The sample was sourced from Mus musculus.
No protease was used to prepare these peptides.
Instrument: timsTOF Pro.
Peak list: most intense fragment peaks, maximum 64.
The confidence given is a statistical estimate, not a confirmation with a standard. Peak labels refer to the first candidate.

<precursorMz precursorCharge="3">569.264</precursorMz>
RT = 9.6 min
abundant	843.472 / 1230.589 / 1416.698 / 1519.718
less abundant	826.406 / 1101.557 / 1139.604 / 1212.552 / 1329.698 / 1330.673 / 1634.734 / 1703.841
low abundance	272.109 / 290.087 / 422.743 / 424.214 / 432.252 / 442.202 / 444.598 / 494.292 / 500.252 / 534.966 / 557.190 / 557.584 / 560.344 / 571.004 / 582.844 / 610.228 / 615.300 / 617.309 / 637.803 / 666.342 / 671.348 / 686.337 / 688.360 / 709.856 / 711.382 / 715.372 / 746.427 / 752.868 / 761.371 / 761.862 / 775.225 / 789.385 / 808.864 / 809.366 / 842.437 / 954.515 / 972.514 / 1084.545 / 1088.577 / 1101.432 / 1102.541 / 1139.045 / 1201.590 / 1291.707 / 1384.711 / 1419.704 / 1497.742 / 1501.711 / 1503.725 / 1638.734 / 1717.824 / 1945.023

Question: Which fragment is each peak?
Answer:
432.252 y3 +REK
560.344 y4 +K
746.427 y5 +W
843.472 y6 +P
972.514 y7 +E
1101.557 y8 +E
1230.589 y9 +E
1416.698 y11 +SV
1519.718 y12 +C
1634.734 y13 +D
954.515 y7-H2O
1084.545 y8-NH3
1501.711 y12-H2O
808.864 y13-H2O++
809.366 y13-NH3++

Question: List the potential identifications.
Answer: ADCSVEEEPWKREK
Reliability: high, 99%

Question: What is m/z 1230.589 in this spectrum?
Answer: That's y9 at m/z 1230.589, in other words the last 9 residues (EEEPWKREK), charge 1+.

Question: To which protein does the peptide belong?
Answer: Excitatory amino acid transporter 2 (Slc1a2, P43006), residues 559 to 572.

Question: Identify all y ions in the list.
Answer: y3, y4, y5, y6, y7, y8, y9, y11, y12 and y13.